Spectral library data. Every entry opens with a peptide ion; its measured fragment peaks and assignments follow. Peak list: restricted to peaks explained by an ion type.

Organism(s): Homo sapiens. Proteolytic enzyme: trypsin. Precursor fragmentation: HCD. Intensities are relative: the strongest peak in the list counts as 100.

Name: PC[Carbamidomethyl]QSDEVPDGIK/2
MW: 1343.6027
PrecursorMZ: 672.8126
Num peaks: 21
129.1029 39 y1-H2O
130.0869 16 y1-NH3
147.1135 25 y1
230.0968 40 a2
258.0916 63 b2
270.1093 19 internal PDG
289.0988 14 internal C[Carbamidomethyl]Q
317.2201 34 y3
386.1500 20 b3
529.3004 100 y5
588.2086 16 b5
615.7703 11 y11-NH3²⁺
624.2919 20 y11²⁺
628.3707 16 y6
717.2557 10 b6
757.4138 11 y7
872.4415 13 y8
959.4738 40 y9
1070.5054 23 y10-NH3
1087.5358 26 y10
1247.5740 16 y11
Confidence: confident